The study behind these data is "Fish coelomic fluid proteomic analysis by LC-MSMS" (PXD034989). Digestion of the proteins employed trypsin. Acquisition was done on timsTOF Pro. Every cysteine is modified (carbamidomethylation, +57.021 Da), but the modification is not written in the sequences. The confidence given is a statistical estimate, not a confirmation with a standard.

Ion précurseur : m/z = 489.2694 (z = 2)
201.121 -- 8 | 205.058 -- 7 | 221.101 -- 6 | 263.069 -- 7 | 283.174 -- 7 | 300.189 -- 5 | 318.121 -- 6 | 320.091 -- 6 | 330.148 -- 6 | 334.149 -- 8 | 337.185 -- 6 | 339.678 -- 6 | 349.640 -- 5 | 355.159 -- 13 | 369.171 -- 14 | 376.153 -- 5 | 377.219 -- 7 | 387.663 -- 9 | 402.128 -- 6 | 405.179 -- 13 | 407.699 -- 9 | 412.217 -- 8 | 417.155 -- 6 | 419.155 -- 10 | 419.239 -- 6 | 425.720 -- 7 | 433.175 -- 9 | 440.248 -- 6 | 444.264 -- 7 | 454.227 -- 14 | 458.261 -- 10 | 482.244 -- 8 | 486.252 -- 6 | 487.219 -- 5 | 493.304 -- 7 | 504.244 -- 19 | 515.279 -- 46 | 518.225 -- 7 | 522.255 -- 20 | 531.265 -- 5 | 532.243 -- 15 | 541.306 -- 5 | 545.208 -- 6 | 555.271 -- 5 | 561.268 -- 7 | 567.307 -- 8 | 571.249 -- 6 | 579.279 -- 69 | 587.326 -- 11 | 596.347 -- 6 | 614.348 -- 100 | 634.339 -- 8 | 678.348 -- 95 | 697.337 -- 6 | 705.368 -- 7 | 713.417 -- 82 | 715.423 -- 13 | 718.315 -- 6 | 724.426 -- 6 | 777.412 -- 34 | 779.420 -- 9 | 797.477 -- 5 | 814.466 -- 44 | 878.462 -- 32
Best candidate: VTVVGM[+15.9949]DLK (confidence 0.99)
Theoretical neutral mass: 976.5263 Da; Cleavages seen: 5 of 8; Neutral mass: 976.524 Da; Residues the ladder does not order: M6-K9
Fragment annotation: y(4) = 522.26, y(5) = 579.28, y(6) = 678.35, y(6)²⁺ = 339.68, y(7) = 777.41, y(8) = 878.46, b(2) = 201.12, b(3) = 300.19, y(4)-CH4SO = 458.26, y(4)-H2O = 504.24, y(5)-CH4SO = 515.28, y(5)-H2O = 561.27, y(6)-CH4SO = 614.35, y(7)-CH4SO = 713.42, y(8)-CH4SO = 814.47, internal GM[+15.9949]D = 320.09, internal M[+15.9949]DL = 376.15, internal VGM[+15.9949]D = 419.16, internal GM[+15.9949]DL = 433.18